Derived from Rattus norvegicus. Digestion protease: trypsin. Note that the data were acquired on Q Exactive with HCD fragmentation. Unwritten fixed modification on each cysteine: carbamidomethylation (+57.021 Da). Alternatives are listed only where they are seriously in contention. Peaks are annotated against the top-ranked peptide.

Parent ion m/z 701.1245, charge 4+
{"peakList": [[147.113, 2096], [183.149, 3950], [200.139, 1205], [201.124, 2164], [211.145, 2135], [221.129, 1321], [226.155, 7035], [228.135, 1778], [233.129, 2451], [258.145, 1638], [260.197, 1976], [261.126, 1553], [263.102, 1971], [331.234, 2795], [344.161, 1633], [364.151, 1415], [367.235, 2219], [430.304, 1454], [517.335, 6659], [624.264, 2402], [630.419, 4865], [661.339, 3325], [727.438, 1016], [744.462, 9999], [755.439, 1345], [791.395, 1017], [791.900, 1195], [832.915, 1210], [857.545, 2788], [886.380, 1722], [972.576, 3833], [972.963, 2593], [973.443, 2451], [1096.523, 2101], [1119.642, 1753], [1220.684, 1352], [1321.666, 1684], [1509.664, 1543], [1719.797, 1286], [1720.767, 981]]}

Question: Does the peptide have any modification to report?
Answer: No reportable modification.

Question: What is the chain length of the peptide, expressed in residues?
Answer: It contains 24 residues.

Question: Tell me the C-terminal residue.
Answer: Lysine, written K.

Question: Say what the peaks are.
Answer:
147.113	y1
183.149	internal-PL-CO
200.139	internal-IN-CO
201.124	internal-LS
211.145	internal-PL
226.155	b2
228.135	internal-IN
233.129	internal-PY-CO
258.145	internal-SVA
260.197	y2
261.126	internal-PY
263.102	internal-FD
331.234	y3
364.151	internal-TFD
430.304	y4
517.335	y5
624.264	internal-PYTFD
630.419	y6
661.339	b11²⁺
727.438	y7-NH3
744.462	y7
791.395	b13²⁺
791.900	b13²⁺ iso1
832.915	b14-H2O²⁺
857.545	y8
972.576	y9
972.963	b16²⁺
1119.642	y10
1220.684	y11
1321.666	b11

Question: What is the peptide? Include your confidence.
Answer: PKPLPYLCHSQPYTFDINLSVALK
Match probability: 0.99